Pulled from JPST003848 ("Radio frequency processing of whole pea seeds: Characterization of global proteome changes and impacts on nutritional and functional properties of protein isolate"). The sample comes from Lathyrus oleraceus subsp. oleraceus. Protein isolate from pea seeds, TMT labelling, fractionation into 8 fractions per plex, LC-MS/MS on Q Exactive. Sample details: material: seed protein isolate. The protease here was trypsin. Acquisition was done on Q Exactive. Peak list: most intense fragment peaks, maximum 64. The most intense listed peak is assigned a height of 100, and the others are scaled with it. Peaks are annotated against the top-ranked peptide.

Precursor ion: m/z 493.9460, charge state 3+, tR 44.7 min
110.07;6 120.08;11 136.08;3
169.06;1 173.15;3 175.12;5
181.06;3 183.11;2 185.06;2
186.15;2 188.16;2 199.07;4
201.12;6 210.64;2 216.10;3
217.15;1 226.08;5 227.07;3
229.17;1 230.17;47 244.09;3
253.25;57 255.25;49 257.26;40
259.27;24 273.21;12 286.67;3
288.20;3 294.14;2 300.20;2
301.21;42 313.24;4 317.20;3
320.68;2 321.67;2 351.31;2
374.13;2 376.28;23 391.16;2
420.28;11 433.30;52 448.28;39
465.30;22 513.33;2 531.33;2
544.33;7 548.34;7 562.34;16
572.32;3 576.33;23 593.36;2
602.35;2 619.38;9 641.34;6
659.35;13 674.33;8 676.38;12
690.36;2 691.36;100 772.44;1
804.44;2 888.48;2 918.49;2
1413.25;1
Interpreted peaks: y1 +K[+229.1629] at 376.28 | y2 +G at 433.30 | y2++ at 217.15 | y3 +E at 562.34 | y4 +N at 676.38 | b1 +[+229.1629]-A at 301.21 | b2 +F at 448.28 | b3 +Q at 576.33 | b4 +D at 691.36 | b5 +L at 804.44 | b6 +N at 918.49 | y3-H2O at 544.33 | y4-NH3 at 659.35 | y5-NH3 at 772.44 | b4-NH3 at 674.33 | a1 at 273.21 | a2 at 420.28 | a3 at 548.34 | int. QD-CO at 216.10 | int. QD at 244.09 | int. FQD at 391.16 | imm(F) at 120.08 | whole tag at 230.17
Top candidate: [+229.1629]-AFQDLNEGK[+229.1629]
Reliability: confident
Could also be: none in contention
Modified residues: a TMT 6/10/11-plex tag on the N-terminus and a TMT 6/10/11-plex tag on K9
Theoretical neutral mass: 1478.8135 Da
Mass error: +1.8 ppm
Share of listed intensity explained: 60%
Backbone bonds with an ion: 8 of 8